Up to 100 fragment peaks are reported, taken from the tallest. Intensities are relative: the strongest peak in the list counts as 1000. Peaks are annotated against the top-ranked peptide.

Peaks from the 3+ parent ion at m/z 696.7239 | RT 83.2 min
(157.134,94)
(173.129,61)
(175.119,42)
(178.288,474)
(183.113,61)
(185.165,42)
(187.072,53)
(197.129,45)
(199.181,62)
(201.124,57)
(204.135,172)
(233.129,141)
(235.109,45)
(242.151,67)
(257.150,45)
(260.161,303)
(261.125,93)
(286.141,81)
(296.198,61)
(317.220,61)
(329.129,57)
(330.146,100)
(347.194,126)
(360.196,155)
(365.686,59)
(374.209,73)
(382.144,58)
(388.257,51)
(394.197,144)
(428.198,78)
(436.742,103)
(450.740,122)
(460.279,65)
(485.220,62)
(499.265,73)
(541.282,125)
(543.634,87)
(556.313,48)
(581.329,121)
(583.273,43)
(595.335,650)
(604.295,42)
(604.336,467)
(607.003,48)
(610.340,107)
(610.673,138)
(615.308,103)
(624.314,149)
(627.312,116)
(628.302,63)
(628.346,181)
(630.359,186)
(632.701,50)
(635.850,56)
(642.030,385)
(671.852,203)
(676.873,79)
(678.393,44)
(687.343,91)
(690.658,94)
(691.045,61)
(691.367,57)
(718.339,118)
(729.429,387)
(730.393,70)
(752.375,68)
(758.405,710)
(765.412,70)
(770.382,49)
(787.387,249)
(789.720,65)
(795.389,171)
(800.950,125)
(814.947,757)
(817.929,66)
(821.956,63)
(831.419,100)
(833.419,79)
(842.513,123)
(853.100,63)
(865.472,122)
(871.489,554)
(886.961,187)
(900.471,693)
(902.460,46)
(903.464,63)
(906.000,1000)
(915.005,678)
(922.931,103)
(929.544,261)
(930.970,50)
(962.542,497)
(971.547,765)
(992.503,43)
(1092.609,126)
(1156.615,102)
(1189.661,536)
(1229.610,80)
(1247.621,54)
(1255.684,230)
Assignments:
  260.16 y2
  347.19 y3
  460.28 y4
  1156.62 b10
  1255.68 b11
  628.35 b11 2+
  676.87 b12 2+
  758.41 b13 2+
  814.95 b14 2+
  871.49 b15 2+
  915.01 b16 2+
  971.55 b17 2+
  242.15 y2-H2O
  906.00 b16-H2O 2+
  962.54 b17-H2O 2+
  235.11 a2
  691.05 precursor-NH3 3+
  360.20 internal VPY
  374.21 internal PYL
Suggested sequence: DFGKRPQVLDVPYLLSIQ [good]
Mods: none
Elemental formula: C97H154N24O27
Monoisotopic mass: 2087.1415 Da
Error: +4.0 ppm
Share of listed intensity explained: 39%
Bond coverage: 8 of 17
Organism: Escherichia coli
Measured neutral mass: 2087.150 Da
Order taken from the database: D1-D10

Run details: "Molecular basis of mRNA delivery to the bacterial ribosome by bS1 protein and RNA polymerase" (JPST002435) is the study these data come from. Source organism: Escherichia coli. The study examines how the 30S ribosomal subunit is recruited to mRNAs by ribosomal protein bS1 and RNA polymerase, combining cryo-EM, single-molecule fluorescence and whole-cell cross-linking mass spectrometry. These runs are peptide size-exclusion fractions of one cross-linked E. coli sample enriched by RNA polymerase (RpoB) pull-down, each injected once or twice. Conditions of this sample: fraction: peptide SEC fraction 8. Proteins were cut into peptides with trypsin. Run on Orbitrap Fusion Lumos, fragmented with HCD.